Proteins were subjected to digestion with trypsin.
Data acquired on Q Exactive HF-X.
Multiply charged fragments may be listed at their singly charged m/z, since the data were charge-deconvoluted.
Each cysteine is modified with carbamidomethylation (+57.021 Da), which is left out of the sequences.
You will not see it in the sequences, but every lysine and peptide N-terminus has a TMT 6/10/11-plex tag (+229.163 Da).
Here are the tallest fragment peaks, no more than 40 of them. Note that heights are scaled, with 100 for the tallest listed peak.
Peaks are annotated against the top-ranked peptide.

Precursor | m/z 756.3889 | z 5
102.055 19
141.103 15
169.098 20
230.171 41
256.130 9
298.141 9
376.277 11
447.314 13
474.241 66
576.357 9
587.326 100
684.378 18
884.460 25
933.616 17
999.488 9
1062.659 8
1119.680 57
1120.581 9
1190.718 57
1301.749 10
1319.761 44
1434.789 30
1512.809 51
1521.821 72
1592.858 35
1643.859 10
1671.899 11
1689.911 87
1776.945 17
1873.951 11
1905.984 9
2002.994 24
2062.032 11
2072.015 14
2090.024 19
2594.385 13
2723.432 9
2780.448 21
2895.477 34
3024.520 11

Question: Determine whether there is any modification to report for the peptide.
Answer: No, nothing to report.

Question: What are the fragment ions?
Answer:
102.055	Imm-E
141.103	internal-PA-CO
169.098	internal-PA
230.171	intact tag
256.130	internal-SPA
298.141	internal-PAE
376.277	y1
447.314	y2
474.241	b2
576.357	y3
587.326	b3
684.378	b4
884.460	b6
933.616	y4
1062.659	y5
1119.680	y6
1190.718	y7
1301.749	y8-H2O
1319.761	y8
1434.789	y9
1521.821	y10
1592.858	y11
1643.859	y25-H2O^2+
1671.899	y12-H2O
1689.911	y12
1776.945	y13
1905.984	y14
2072.015	b15-NH3
2594.385	y18
2723.432	y19
2780.448	y20

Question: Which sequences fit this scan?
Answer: {"EDLPAENGETKTEESPASDEAGEKEAK": "99%"}

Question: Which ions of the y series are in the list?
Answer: y1, y2, y3, y4, y5, y6, y7, y8, y9, y10, y11, y12, y13, y14, y18, y19 and y20.

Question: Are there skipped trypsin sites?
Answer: Number missed: 2, directly after K11 and K24.

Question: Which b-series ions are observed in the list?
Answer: b2, b3, b4 and b6.

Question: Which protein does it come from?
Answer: Non-histone chromosomal protein HMG-14 (HMGN1, P05114), residues 72 to 98.